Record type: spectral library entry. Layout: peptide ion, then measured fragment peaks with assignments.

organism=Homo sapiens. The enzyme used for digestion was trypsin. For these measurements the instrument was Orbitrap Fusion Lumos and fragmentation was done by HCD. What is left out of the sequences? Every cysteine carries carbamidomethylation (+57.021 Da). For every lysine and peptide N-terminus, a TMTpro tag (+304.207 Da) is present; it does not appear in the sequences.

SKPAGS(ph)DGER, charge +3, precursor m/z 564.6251
- 112.087	31 "imm(R-NH3)"
- 158.092	67 "y1-NH3"
- 175.119	368 "y1"
- 230.170	119
- 233.180	62
- 305.215	104 "whole tag"
- 326.146	66
- 343.173	24 "y3-H2O"
- 344.157	44 "y3-NH3"
- 361.183	999 "y3"
- 364.252	27 "a1"
- 388.288	72
- 392.247	89 "b1"
- 398.781	84
- 409.273	30
- 410.167	25
- 412.778	181 "b2++"
- 441.173	42
- 459.184	41 "y4-NH3"
- 476.210	97 "y4"
- 482.826	34
- 496.823	92 "b4++"
- 521.963	32
- 525.963	52
- 531.967	979 "precursor-H3PO4+++"
- 537.970	203
- 545.232	32 "y5-H3PO4"
- 559.845	41 "b6-H3PO4++"
- 601.827	41 "y9-H3PO4++"
- 602.253	40 "y6-H3PO4"
- 617.358	231 "b7-H3PO4++"
- 626.364	49
- 645.342	56
- 645.869	60 "b8-H3PO4++"
- 663.413	33
- 664.413	38
- 668.428	25
- 669.431	36
- 670.431	38
- 673.290	37 "y7-H3PO4"
- 681.359	36
- 682.865	56
- 696.393	38
- 702.369	38
- 707.873	28
- 708.368	72
- 710.311	40
- 710.386	39 "b9-H3PO4++"
- 710.879	54
- 716.878	357
- 717.377	526
- 718.883	211
- 719.386	318
- 719.887	408
- 725.884	49
- 726.383	86
- 727.889	41
- 728.893	70
- 731.376	25
- 752.333	30
- 753.316	47
- 770.343	331 "y8-H3PO4"
- 788.354	28
- 1072.573	37
- 1073.572	51
- 1075.582	28
- 1077.587	38
- 1078.591	52
- 1200.574	26
- 1201.574	33
- 1209.605	27
- 1243.597	26
- 1253.608	29
- 1254.586	48
- 1255.590	62
- 1259.627	27
- 1261.618	29
- 1263.619	30
- 1265.636	39
- 1266.623	39
- 1267.628	50
- 1271.612	265
- 1273.609	328
- 1275.613	77
- 1277.633	132
- 1279.632	188
- 1281.640	222
- 1283.648	285
- 1285.646	260
- 1289.621	29
- 1291.620	43
- 1299.611	24
- 1300.610	30
- 1301.600	44
- 1302.608	47
- 1305.626	30
- 1307.625	39
- 1309.634	40
- 1311.640	43
- 1313.641	33
Confidence in the match: 0.99

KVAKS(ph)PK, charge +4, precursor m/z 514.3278
- 110.071	99
- 174.153	67
- 175.119	151
- 176.160	86
- 179.170	55
- 230.170	622
- 232.177	61
- 233.180	117
- 248.194	63
- 305.215	750 "whole tag"
- 322.241	80
- 323.225	100
- 355.264	90
- 369.262	229 "b1++"
- 376.251	59
- 388.288	457
- 391.244	53
- 404.798	65
- 418.796	126 "b2++"
- 449.794	54
- 450.295	64
- 451.320	577 "y1"
- 454.314	106 "b3++"
- 461.305	72
- 470.320	196
- 476.323	142
- 481.644	99
- 489.833	207 "precursor-H3PO4++++"
- 494.336	617
- 548.373	999 "y2"
- 557.376	61
- 560.869	86 "y5-H3PO4++"
- 576.385	118
- 580.388	58
- 581.394	62
- 583.397	59
- 590.393	88
- 591.902	62
- 592.905	63
- 599.063	132
- 599.396	288
- 600.067	141
- 600.399	382
- 605.066	91
- 605.399	263
- 606.069	172
- 606.402	355
- 617.394	155 "y3-H3PO4"
- 619.410	68
- 625.913	54
- 626.412	199
- 635.404	79
- 704.976	91 "b5-H3PO4++"
- 737.516	70 "b1"
- 748.495	74
- 785.512	86
- 787.018	95
- 806.518	62
- 809.026	59
- 812.521	133
- 814.026	83
- 815.529	76
- 817.523	154
- 818.522	295
- 820.532	206
- 821.530	560
- 822.538	577
- 824.539	508
- 827.527	198
- 829.537	127
- 830.534	362
- 833.020	74
- 833.545	286
- 835.527	123
- 837.535	77
- 844.532	58
- 907.621	71 "b3"
- 1025.664	65
- 1094.687	135
- 1096.704	81
- 1100.708	88
- 1412.888	74
- 1414.905	62
- 1466.900	62
- 1472.902	60
- 1475.905	150
- 1481.929	96
- 1484.921	362
- 1487.949	214
- 1490.941	143
- 1493.948	207
- 1502.932	166
- 1505.961	154
- 1508.962	87
- 1511.962	99
- 1512.918	90
- 1515.944	122
- 1518.938	79
- 1521.940	86
- 1530.926	52
Confidence in the match: 0.99